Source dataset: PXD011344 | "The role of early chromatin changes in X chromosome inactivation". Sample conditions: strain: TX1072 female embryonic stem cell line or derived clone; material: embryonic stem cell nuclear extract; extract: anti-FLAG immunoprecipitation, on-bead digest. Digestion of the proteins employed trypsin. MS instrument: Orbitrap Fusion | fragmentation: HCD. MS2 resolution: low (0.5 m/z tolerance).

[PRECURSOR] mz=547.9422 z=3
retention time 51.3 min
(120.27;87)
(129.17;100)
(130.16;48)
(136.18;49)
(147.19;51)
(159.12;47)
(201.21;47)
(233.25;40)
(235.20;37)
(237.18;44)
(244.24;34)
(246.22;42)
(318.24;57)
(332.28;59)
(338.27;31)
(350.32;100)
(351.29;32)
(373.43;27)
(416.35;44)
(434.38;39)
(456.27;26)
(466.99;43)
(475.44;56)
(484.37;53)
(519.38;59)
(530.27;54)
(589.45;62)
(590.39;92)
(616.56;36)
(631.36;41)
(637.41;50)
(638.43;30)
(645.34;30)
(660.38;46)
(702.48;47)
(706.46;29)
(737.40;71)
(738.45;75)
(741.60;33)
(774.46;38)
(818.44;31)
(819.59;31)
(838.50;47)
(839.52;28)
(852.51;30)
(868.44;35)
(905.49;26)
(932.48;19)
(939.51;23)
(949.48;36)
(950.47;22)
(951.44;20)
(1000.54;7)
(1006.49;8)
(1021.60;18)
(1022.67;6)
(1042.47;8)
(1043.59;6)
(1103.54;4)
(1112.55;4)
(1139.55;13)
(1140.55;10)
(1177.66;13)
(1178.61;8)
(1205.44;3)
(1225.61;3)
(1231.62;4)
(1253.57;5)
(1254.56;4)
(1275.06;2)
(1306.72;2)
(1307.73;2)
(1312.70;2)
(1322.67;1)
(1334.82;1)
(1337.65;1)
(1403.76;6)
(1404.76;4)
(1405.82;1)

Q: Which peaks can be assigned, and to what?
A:
147.19 → y1 +K
246.22 → y2 +V
519.38 → y5 +SGE
590.39 → y6 +A
737.40 → y7 +F
868.44 → y8 +M
939.51 → y9 +A
1042.47 → y10 +C
1139.55 → y11 +P
1253.57 → y12 +N
774.46 → b7
905.49 → b8 +M
129.17 → y1-H2O
233.25 → a2
120.27 → F immonium
1043.59 → y10 13C
1140.55 → y11 13C
1254.56 → y12 13C

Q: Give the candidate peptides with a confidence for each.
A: LFKNPCAMFASGEVK (confident, 99%)

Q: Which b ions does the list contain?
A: b7 and b8.

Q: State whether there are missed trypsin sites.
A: missed=1; after K3.

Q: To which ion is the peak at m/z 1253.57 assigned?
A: The peak at m/z 1253.57 belongs to y12, i.e. the last 12 residues (NPCAMFASGEVK), charge 1+.